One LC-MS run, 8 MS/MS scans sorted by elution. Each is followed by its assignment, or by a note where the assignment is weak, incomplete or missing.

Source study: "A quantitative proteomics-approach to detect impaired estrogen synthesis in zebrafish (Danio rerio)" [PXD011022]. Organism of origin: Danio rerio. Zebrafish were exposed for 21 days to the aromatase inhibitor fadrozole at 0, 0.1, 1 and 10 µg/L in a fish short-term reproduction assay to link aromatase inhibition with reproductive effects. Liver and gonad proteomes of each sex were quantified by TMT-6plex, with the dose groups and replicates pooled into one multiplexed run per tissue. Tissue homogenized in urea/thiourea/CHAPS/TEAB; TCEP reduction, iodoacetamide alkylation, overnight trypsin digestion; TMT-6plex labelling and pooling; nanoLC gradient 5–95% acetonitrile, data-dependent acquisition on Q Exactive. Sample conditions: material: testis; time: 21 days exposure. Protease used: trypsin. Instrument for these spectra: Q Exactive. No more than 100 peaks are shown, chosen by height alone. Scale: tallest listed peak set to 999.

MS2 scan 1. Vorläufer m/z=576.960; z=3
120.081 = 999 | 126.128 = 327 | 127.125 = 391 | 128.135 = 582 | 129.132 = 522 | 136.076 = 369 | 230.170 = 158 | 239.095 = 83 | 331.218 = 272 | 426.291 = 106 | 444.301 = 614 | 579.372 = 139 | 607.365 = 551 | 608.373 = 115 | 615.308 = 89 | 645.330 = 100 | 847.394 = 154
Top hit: [+229.1629]-TLYFQSDNENLR [0.90]
Residues whose order the peaks leave open: F4-Q5, S6-D7, N8-R12
Matched peaks:
immonium F: 120.08
reporter: 126.13
reporter: 127.13
reporter: 128.14
reporter: 129.13
immonium Y: 136.08
intact tag: 230.17
b1: 331.22
b2-H2O: 426.29
b2: 444.30
a3: 579.37
b3: 607.37
b3 M+1: 608.37
y5: 645.33
y7: 847.39

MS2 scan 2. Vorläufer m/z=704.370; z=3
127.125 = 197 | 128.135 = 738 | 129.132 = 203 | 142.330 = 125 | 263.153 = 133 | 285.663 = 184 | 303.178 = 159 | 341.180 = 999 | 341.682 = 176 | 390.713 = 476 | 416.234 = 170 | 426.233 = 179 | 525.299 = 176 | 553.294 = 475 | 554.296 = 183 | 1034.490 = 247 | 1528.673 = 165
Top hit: [+229.1629]-EGHQVALLSGEMVVEQR [0.90]
Residues whose order the peaks leave open: E1-G2, S9-E15, Q16-R17
Matched peaks:
reporter: 127.13
reporter: 128.14
reporter: 129.13
y2: 303.18
b4++: 341.18
b4++ M+1: 341.68
b5++: 390.71
b2: 416.23
b6++: 426.23
a3: 525.30
b3: 553.29
b3 M+1: 554.30
y9: 1034.49

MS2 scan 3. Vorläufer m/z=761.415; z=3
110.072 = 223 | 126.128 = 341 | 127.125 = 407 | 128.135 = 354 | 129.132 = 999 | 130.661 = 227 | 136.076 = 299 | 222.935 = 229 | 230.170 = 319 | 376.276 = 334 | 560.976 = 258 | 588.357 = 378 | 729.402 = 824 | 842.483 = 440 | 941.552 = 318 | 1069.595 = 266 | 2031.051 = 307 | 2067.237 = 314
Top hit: [+229.1629]-ELQELVQYPVEHPDK[+229.1629] [0.90]
Residues whose order the peaks leave open: E1-E4, Q7-H12, P13-D14
Matched peaks:
immonium H: 110.07
reporter: 126.13
reporter: 127.13
reporter: 128.14
reporter: 129.13
immonium Y: 136.08
intact tag: 230.17
y1: 376.28
y3: 588.36
b4: 729.40
b5: 842.48
b6: 941.55

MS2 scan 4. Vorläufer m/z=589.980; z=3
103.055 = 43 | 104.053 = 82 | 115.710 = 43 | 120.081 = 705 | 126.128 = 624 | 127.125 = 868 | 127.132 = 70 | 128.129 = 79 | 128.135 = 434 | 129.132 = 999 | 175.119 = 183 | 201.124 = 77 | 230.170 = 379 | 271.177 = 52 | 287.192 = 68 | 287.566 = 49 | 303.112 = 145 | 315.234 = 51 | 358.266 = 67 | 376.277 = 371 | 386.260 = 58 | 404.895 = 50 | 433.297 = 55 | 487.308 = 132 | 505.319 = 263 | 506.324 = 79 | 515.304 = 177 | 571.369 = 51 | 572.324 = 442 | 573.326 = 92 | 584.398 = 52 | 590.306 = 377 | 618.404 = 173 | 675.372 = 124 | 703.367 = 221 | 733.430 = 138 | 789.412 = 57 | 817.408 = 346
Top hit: [+229.1629]-GVEGMNFADIEK[+229.1629] [0.99]
Residues whose order the peaks leave open: F7-A8
Matched peaks:
immonium M: 104.05
immonium F: 120.08
reporter: 126.13
reporter: 127.13
reporter: 127.13
reporter: 128.13
reporter: 128.14
reporter: 129.13
intact tag: 230.17
b1: 287.19
GMN internal: 303.11
a2: 358.27
y1: 376.28
b2: 386.26
a3: 487.31
y2: 505.32
y2 M+1: 506.32
b3: 515.30
b4: 572.32
b4 M+1: 573.33
y3: 618.40
a5: 675.37
b5: 703.37
y4: 733.43
a6: 789.41
b6: 817.41

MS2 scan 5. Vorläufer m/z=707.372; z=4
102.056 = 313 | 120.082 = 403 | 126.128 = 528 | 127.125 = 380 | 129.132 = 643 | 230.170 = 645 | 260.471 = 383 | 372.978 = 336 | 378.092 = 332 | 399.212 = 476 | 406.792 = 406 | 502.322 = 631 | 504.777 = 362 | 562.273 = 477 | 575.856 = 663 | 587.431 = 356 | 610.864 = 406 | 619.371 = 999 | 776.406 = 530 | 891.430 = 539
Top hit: [+229.1629]-K[+229.1629]PGVYFSPEETELDLTYHSR [0.90]
Residues whose order the peaks leave open: P2-Y5, P8-L13, L15-T16, H18-R20
Matched peaks:
immonium E: 102.06
immonium F: 120.08
reporter: 126.13
reporter: 127.13
reporter: 129.13
intact tag: 230.17
y3: 399.21
b5++: 502.32
y4: 562.27
b6++: 575.86
b1: 587.43
b7-NH3++: 610.86
b7++: 619.37
y6: 776.41
y7: 891.43

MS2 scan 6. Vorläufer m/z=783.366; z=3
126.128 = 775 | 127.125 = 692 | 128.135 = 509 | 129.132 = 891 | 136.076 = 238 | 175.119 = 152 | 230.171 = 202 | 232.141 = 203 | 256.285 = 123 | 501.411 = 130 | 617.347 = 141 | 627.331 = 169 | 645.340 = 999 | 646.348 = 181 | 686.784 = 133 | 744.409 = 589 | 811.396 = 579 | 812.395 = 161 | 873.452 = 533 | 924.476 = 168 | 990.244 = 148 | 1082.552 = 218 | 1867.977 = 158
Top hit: [+229.1629]-EGTQVEMDM[+15.9949]GTLSYLSEGR [0.50]; or [+229.1629]-EGTQVEM[+15.9949]DMGTLSYLSEGR [0.40]
Localization is not certain.
Matched peaks (top candidate):
reporter: 126.13
reporter: 127.13
reporter: 128.14
reporter: 129.13
immonium Y: 136.08
y1: 175.12
intact tag: 230.17
y2: 232.14
a4: 617.35
b4-H2O: 627.33
b4: 645.34
b4 M+1: 646.35
b5: 744.41
y7: 811.40
y7 M+1: 812.40
b6: 873.45
y8: 924.48
y10: 1082.55

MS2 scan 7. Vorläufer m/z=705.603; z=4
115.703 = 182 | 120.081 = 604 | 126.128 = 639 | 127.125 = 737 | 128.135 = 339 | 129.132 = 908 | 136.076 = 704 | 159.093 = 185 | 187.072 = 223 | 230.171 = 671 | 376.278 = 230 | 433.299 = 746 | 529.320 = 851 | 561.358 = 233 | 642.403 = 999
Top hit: [+229.1629]-LADLYTDASC[+57.0215]LTWEGEGFQGK[+229.1629] [0.90]
Residues whose order the peaks leave open: L1-D3, Y5-F18
Matched peaks:
immonium F: 120.08
reporter: 126.13
reporter: 127.13
reporter: 128.14
reporter: 129.13
immonium Y: 136.08
immonium W: 159.09
AD internal: 187.07
intact tag: 230.17
y1: 376.28
y2: 433.30
b3: 529.32
y3: 561.36
b4: 642.40

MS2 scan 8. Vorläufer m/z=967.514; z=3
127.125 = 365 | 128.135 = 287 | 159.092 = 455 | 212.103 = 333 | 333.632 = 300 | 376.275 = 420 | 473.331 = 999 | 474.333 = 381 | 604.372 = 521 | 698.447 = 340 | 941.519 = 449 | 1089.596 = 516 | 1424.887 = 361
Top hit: [+229.1629]-NQLLDQFPNIDDWLNQIMPK[+229.1629] [0.90]
Residues whose order the peaks leave open: N1-L4, D5-Q6, F7-I17
Matched peaks:
reporter: 127.13
reporter: 128.14
immonium W: 159.09
PN internal: 212.10
y1: 376.28
y2: 473.33
y2 M+1: 474.33
y3: 604.37
b4: 698.45
b6: 941.52